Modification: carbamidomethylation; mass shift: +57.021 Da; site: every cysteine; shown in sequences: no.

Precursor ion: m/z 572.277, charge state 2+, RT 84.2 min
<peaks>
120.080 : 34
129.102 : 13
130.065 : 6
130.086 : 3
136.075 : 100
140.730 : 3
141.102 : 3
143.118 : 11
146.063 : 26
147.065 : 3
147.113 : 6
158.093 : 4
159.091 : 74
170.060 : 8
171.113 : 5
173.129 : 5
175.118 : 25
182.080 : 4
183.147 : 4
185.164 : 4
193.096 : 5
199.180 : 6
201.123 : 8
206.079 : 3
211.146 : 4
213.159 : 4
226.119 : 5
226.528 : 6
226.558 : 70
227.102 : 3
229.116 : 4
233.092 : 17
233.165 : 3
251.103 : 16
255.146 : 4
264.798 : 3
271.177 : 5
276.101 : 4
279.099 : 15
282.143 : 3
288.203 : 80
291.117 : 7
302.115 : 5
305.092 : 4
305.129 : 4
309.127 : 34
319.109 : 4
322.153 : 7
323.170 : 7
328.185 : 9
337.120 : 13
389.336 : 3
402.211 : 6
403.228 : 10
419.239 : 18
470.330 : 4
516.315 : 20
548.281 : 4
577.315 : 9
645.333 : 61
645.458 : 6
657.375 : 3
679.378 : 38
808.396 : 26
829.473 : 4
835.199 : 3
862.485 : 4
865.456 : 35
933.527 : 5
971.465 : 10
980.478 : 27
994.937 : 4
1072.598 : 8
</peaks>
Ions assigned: 175.118 y1 +R, 288.203 y2 +L, 403.228 y3 +D, 516.315 y4 +L, 679.378 y5 +Y, 865.456 y6 +W, 980.478 y7 +D, 279.099 b2 +YD, 158.093 y1-NH3, 271.177 y2-NH3, 251.103 a2, 201.123 internal-LD-CO, 229.116 internal-LD, 302.115 internal-DW, 136.075 imm. Y, 159.091 imm. W
Top candidate: YDWYLDLR
Estimated confidence: firm
Other possibilities: nothing close
Modified residues: none | Chemical formula: C55H74N12O15 | Bonds covered: 7 of 7 | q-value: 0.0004 | Protein match: Asparagine--tRNA ligase (asnS, A0ABX5QS12) | Protein positions: 383-390 | Protein's organism: Fervidobacterium changbaicum | Measured neutral mass: 1142.539 Da | Order taken from the database: none

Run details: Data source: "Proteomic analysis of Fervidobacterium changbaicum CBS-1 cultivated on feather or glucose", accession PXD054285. Organism of origin: Fervidobacterium changbaicum. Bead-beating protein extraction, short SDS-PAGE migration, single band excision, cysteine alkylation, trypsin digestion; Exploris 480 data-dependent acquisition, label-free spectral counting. Experimental condition: strain: CBS-1; genome: CP026721. Proteolytic enzyme: trypsin. Acquired on Orbitrap Exploris 480.